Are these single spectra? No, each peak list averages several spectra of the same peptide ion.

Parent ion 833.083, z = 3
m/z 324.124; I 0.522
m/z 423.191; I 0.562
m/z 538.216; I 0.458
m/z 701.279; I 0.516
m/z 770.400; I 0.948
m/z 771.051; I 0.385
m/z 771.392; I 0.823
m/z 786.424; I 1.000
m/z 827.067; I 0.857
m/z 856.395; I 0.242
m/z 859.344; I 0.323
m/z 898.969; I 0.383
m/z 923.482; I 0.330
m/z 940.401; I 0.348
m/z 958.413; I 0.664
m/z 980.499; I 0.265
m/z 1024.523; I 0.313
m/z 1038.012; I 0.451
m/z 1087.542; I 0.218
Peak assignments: y8 = 786.424 | y9 +H = 923.482 | y10 +T = 1024.523 | y15^2+ = 770.400 | y18^2+ +GTV = 898.969 | y19^2+ +Y = 980.499 | y20^2+ +D = 1038.012 | y21^2+ +V = 1087.542 | y22^3+ +H = 771.051 | b3 +EGH = 324.124 | b4 +V = 423.191 | b5 +D = 538.216 | b6 +Y = 701.279 | b8 +GT = 859.344 | b9 +V = 958.413 | b16^2+ = 856.395 | b9-18 = 940.401 | precursor-18^3+ = 827.067 | y22^3+ M+1 = 771.392
Ranked matches: {"EGHVDYGTVPGVVYTHPEVASVGK": "90%"}
Molecular formula: C112H169N29O36; Calculated monoisotopic mass: 2496.2285 Da; Matched intensity: 100%

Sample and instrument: The sample comes from Zea mays. Spectra were acquired by CID fragmentation.